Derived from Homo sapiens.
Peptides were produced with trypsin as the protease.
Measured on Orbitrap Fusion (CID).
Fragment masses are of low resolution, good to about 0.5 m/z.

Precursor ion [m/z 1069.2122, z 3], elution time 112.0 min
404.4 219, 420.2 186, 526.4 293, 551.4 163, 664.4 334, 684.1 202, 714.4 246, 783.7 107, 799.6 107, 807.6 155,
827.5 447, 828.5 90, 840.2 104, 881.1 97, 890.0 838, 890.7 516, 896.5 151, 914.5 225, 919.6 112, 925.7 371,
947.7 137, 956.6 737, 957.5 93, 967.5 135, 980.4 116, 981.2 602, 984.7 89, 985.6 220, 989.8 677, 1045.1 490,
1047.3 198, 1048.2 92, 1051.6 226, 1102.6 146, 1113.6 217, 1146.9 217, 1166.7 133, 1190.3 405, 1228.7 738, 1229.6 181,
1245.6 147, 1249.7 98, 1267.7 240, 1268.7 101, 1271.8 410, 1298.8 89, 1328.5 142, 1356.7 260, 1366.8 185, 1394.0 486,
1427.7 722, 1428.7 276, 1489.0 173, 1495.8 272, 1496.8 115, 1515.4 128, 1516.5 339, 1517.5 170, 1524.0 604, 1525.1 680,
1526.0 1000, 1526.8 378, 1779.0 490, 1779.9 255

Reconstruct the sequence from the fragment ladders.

Precursor record: m/z 1069.2122 | charge 3+ | neutral mass 3204.615 Da.

y ions, from the C-terminus, starting at water plus a proton (19.018):
y ion 807.6: +788.6 = a gap of unknown composition
y ion 1051.6: +244.0 = possibly D + E, or F + P, or L/I + M, or M(+15.99) + P (order not shown)
y ion 1166.7: +115.1 = D
y ion 1267.7: +101.0 = T
y ion 1366.8: +99.1 = V
y ion 1495.8: +129.0 = E
y ion 1779.0: +283.2 = possibly P + W (order not shown)
Gap from the last y ion to MH+: 1426.6 = a gap of unknown composition

b ladder from the N-terminus, baseline proton = 1.007:
b1 420.2: +419.2 = D with the terminal +304.21
b2 551.4: +131.2 = M
b3 664.4: +113.0 = L/I
b4 827.5: +163.1 = Y
b5 914.5: +87.0 = S
b6 985.6: +71.1 = A
b7 1113.6: +128.0 = Q
b8 1228.7: +115.1 = D
b9 1356.7: +128.0 = Q
b10 1427.7: +71.0 = A

Putting the steps together: [+304.2071]-DMLYSAQDQA[283.2 Da]EVTD[244.0 Da][788.6 Da]. This is not a full sequence. Any L could be I.

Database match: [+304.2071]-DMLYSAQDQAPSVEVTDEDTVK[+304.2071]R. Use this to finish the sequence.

- PSV: calculated 283.153, observed 283.2
- ED: calculated 244.070, observed 244.0
- TVK[+304.2071]R: calculated 788.519, observed 788.6
Peptide mass: 3204.611 Da (calculated).

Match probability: 99%
Marked peaks:
890.0,y13²⁺
1228.7,b8
1427.7,b10
989.8,y15²⁺
1779.0,y13
1394.0,y22²⁺
827.5,b4
1271.8,y20²⁺
1190.3,y19²⁺
925.7,y14²⁺
1516.5,b22²⁺
664.4,b3
526.4,y6²⁺ or y11-H2O³⁺
1428.7,b10+i
1495.8,y10
1356.7,b9
1779.9,y13+i
714.4,b10²⁺
1267.7,y8
1051.6,y6
914.5,b5
985.6,b6
404.4,y4²⁺
1146.9,y18²⁺
1113.6,b7
684.1,y9²⁺
1047.3,y16²⁺
420.2,b1
1366.8,y9
1229.6,b8+i
551.4,b2
807.6,y4
896.5,b5-H2O
1328.5,y21²⁺
967.5,b6-H2O
1166.7,y7
1496.8,y10+i
1268.7,y8+i
1249.7,y8-H2O
881.1,y13-H2O²⁺
828.5,b4+i